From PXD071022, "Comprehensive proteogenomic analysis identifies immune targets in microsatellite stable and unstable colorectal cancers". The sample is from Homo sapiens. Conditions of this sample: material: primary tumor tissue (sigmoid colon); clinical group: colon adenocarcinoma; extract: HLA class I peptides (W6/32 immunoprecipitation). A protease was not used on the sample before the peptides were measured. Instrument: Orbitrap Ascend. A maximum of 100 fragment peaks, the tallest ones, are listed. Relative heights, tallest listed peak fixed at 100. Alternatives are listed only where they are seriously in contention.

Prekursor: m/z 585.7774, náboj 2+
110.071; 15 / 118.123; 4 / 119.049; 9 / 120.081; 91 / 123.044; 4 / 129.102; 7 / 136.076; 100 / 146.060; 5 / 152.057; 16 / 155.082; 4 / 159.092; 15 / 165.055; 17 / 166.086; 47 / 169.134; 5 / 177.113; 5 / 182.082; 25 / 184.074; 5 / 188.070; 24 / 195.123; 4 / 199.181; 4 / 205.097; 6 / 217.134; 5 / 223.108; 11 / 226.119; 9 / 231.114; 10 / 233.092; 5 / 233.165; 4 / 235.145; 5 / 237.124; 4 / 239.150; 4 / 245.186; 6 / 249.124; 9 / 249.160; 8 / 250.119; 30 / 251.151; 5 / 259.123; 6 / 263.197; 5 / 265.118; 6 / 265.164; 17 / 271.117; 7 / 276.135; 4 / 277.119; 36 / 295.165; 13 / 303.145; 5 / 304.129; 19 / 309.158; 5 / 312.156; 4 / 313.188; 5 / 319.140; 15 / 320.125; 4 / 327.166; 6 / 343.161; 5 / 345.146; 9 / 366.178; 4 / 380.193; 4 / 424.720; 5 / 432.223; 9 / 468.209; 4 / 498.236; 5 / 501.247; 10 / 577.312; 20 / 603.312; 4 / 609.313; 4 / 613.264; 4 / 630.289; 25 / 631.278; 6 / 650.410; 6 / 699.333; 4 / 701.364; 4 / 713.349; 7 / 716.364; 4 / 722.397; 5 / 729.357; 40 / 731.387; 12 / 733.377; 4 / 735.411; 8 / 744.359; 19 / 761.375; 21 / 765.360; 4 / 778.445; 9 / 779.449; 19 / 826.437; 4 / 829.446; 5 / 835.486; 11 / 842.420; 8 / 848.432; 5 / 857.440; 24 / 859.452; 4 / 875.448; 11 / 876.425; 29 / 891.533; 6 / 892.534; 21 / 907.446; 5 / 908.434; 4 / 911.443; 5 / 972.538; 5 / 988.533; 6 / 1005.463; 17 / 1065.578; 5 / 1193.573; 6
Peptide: SYLHEVFEF
Match confidence: firm
Competing matches: n/a
Intensity explained: 39%
Bond coverage: 5 of 8
Source protein: Transcription initiation factor TFIID subunit 2 (TAF2, Q6P1X5)
Residues: 282-290
Measured neutral mass: 1169.540 Da
Residues whose order the peaks leave open: S1-H4
Assigned peaks:
110.07  immonium H
120.08  immonium F
136.08  immonium Y
166.09  y(1)
223.11  a(2)
233.09  b(2)-18
277.12  y(2)-18
366.18  int. HEV
380.19  int. LHE
501.25  b(4)
630.29  b(5)
701.36  a(6)
729.36  b(6)
848.43  a(7)
876.43  b(7)
1005.46  b(8)